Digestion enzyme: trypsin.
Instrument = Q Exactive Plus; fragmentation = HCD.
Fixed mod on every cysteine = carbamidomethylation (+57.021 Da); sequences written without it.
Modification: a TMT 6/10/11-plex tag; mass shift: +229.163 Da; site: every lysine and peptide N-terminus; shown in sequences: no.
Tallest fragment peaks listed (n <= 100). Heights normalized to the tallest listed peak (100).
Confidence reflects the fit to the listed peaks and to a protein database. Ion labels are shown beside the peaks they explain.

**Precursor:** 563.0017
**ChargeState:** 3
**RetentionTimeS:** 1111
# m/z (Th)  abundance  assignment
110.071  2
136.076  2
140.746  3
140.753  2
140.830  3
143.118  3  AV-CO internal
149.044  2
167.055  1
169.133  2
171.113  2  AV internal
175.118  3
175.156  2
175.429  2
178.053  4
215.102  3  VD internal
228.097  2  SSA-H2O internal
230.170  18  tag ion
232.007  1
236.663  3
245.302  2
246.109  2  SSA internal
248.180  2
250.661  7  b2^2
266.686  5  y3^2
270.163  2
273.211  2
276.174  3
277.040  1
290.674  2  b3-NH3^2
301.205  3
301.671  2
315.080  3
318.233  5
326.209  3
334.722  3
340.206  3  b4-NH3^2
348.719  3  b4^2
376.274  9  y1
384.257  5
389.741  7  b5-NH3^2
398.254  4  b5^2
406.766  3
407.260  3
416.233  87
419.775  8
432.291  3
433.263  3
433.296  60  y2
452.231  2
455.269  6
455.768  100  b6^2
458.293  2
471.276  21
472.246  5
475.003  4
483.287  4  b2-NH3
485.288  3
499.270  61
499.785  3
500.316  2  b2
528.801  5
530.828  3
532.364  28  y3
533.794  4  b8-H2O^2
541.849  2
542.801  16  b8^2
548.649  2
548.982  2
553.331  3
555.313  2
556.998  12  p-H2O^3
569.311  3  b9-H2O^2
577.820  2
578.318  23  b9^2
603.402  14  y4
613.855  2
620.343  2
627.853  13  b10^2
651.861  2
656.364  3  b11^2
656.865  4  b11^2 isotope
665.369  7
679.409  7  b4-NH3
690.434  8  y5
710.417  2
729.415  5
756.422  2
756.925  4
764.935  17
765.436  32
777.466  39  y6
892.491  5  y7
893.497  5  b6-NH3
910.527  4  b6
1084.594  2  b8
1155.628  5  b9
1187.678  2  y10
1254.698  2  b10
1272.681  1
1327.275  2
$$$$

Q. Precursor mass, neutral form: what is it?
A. Neutral mass = 3 × (m/z − 1.00728) = 1685.983 Da.

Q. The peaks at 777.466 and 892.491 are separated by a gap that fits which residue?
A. Here the gap is 115.025, a match for aspartate (D) with its residue mass of 115.027.

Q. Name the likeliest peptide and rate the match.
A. NRPVVDSSAVGK
ID confidence: 99%
Other possibilities: n/a

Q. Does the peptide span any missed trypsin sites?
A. No.

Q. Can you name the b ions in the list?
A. b2, b4, b5, b6, b8, b9, b10 and b11.